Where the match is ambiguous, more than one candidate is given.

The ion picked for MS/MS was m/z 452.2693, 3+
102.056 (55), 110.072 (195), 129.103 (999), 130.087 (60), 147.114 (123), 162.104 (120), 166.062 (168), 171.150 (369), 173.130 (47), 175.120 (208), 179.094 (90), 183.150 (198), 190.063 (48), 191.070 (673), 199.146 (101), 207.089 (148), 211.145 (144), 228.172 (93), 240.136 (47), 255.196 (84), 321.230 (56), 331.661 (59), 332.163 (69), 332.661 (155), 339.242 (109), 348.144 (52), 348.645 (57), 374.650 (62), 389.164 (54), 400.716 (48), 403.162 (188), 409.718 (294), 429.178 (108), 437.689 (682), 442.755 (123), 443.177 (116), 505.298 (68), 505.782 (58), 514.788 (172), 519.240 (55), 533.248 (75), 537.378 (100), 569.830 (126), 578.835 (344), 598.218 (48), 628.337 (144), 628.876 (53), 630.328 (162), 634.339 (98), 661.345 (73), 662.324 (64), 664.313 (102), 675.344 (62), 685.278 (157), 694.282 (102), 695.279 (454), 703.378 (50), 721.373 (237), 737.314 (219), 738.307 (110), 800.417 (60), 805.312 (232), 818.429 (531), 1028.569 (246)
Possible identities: {"VVKPLPSEEKTK": 0.90}
Formula: C61H107N15O19 | Monoisotopic mass: 1353.7868 Da | Protein: Co-chaperonin GroES (groES, A0A1M6E6F8) | Position in protein: 11-22 | Observed mass: 1353.786 Da | Stretches of unproven order: P4-L5, E9-T11
Assigned peaks: {"imm. E": 102.06, "y1-H2O+": 129.10, "y1-NH3+": 130.09, "y1+": 147.11, "a2+": 171.15, "b2+": 199.15, "int(KPL)": 339.24, "y7-H2O++": 400.72, "y7++": 409.72, "int(PSEE)": 443.18, "y4+": 505.30, "y9-H2O++": 505.78, "y9++": 514.79, "b5+": 537.38, "y10-H2O++": 569.83, "y10++": 578.84, "y5+": 634.34, "y6+": 721.37, "y7-H2O+": 800.42, "y7+": 818.43, "y9+": 1028.57}

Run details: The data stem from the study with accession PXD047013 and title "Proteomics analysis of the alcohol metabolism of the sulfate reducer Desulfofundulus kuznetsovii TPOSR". Sample origin: Desulfofundulus sp. TPOSR. Conditions of this sample: strain: TPOSR (DSM 110707); genome: GCF_011393055.1; material: cells; treatment: methanol (20 mM) as electron donor; time: mid-exponential phase. Digested with trypsin. How were the spectra acquired? On Orbitrap Exploris 480, using HCD.